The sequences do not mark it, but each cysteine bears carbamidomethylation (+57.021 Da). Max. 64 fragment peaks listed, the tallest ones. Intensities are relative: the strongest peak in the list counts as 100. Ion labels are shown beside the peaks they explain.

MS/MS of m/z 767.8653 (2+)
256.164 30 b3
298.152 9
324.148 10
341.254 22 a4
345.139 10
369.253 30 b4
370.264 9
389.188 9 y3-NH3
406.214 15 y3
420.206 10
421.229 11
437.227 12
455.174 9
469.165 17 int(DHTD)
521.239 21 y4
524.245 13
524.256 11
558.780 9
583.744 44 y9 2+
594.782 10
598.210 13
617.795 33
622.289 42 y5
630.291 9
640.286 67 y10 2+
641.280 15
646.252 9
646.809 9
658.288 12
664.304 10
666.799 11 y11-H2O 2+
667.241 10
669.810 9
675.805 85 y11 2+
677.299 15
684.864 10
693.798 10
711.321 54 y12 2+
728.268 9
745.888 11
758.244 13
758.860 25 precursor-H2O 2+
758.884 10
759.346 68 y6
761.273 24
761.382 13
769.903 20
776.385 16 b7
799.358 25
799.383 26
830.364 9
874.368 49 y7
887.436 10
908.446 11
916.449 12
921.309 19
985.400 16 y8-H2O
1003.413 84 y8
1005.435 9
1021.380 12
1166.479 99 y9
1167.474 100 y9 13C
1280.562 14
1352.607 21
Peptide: LAAIYEDHTDCVK - 99%
Modified residues: only the fixed ones
Calculated monoisotopic mass: 1533.7133 Da
Precursor error: +1.8 ppm
Explained intensity: 62%
Backbone bonds with an ion: 10 of 12
Observed mass: 1533.716 Da
Termini: one end was not made by the enzyme
Residues whose order the peaks leave open: C11-K13

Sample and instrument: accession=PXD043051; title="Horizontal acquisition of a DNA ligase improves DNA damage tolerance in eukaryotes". The biological source of the sample is Adineta vaga. Proteins were subjected to digestion with trypsin. Source instrument: timsTOF Pro.